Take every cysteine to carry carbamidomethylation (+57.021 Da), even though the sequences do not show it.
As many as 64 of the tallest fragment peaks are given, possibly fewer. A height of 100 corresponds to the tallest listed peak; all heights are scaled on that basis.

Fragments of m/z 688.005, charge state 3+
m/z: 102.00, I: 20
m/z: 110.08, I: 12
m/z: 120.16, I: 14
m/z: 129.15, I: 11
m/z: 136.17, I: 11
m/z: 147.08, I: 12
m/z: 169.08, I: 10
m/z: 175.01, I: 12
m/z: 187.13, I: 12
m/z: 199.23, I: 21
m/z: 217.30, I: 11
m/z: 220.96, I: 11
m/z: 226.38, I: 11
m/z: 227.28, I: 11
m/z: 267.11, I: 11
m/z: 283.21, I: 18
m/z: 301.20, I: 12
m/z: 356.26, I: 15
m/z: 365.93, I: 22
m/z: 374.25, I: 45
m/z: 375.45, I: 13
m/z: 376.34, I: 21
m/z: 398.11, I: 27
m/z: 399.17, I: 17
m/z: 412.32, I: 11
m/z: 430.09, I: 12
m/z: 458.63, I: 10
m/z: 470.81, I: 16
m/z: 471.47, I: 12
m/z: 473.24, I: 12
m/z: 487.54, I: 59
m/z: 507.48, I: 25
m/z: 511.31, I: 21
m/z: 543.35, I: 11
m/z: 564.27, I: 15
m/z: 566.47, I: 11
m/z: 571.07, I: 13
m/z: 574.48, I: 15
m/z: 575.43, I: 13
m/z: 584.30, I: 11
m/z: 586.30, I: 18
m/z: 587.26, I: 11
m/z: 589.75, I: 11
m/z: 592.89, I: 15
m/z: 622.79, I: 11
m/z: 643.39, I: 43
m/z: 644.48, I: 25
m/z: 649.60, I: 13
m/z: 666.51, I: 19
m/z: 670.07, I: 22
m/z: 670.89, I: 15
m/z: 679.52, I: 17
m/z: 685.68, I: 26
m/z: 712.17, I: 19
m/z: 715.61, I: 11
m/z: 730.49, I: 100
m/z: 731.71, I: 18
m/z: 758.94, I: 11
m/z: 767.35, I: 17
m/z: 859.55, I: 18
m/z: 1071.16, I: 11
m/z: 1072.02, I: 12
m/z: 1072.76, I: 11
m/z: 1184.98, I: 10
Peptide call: unassigned
Neutral mass: 2060.993 Da

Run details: Sample species: Mus musculus. Conditions of this sample: material: retina; genotype: RhoP23H/WT heterozygous; health: retinitis pigmentosa model (autosomal dominant). Proteins were cut into peptides with trypsin. Peptides were fragmented with HCD and the spectra were recorded on Orbitrap Fusion Lumos. The fragment scans are low resolution (about ±0.5 m/z).